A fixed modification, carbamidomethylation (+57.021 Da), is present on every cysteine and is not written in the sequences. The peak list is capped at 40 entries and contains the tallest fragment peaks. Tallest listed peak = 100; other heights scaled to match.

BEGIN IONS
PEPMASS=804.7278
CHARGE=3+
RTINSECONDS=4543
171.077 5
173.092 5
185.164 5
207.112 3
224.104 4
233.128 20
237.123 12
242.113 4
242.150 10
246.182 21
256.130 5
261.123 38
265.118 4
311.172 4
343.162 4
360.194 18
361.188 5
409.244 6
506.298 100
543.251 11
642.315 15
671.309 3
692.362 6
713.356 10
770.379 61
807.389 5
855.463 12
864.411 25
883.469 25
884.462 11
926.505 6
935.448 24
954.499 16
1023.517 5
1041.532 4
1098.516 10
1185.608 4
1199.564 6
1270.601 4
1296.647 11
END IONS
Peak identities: {"y2": 246.182, "y3": 409.244, "y4": 506.298, "y6": 692.362, "y7": 807.389, "y8": 864.411, "y9": 935.448, "y10": 1098.516, "y11": 1199.564, "y12": 1270.601, "b5": 543.251, "b6": 642.315, "b7": 713.356, "b8": 770.379, "b9": 883.469, "b10": 954.499, "b11": 1041.532, "b11-H2O": 1023.517, "b14-H2O": 1296.647, "a10": 926.505, "int(TA)": 173.092, "int(PY-CO)": 233.128, "int(TY-CO)": 237.123, "int(AAV)": 242.150, "int(PY)": 261.123, "int(TY)": 265.118, "int(PYV)": 360.194}
Matches: {"ERDAAVAGLASTATYAGDADPYVK": 0.99}
Elemental formula: C104H162N28O38; Calculated monoisotopic mass: 2411.1605 Da; Precursor mass error: +0.5 ppm; Intensity explained: 87%

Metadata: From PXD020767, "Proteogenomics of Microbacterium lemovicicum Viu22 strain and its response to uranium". Material from Microbacterium sp. LEw-1055 was analysed. Digested with trypsin. Which instrument? Q Exactive HF.